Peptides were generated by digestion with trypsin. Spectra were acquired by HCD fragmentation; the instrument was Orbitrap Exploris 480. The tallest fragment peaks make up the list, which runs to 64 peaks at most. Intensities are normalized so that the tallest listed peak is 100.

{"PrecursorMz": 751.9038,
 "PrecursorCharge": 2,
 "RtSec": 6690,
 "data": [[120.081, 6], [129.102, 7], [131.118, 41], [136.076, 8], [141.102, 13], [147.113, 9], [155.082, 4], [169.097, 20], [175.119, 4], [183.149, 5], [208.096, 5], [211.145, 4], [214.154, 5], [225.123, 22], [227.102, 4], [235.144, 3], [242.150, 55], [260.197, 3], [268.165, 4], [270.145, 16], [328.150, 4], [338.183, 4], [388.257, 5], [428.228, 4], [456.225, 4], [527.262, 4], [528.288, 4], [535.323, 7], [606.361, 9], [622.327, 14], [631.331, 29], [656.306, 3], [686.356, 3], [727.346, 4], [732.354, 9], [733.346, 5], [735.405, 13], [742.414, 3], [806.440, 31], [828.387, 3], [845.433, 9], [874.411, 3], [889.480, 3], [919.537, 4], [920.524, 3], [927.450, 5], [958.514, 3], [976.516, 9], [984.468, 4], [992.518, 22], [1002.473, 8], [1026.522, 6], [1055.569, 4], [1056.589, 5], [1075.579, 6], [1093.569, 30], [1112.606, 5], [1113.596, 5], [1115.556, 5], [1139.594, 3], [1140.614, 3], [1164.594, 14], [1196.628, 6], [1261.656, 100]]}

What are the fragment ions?
- 1261.656: y12
- 242.150: b2
- 806.440: y8
- 1093.569: y10
- 631.331: y12(2+)
- 992.518: y9
- 225.123: b2-NH3
- 169.097: internal PA
- 270.145: internal PAT
- 1164.594: y11
- 622.327: y12-H2O(2+)
- 735.405: y7
- 141.102: internal PA-CO
- 606.361: y6
- 147.113: y1
- 535.323: y5
- 129.102: y1-H2O
- 120.081: immonium F
- 1115.556: b10
- 214.154: a2
- 388.257: y4
- 456.225: internal PATW
- 527.262: internal PATWA
- 260.197: y2
- 656.306: internal PATWAE
- 686.356: y13-H2O(2+)

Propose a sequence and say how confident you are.
LQPATWAEAFGAIK
How sure: 99%

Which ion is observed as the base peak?
The signal at m/z 1261.656 is annotated y12: the last 12 residues (PATWAEAFGAIK), charge 1+.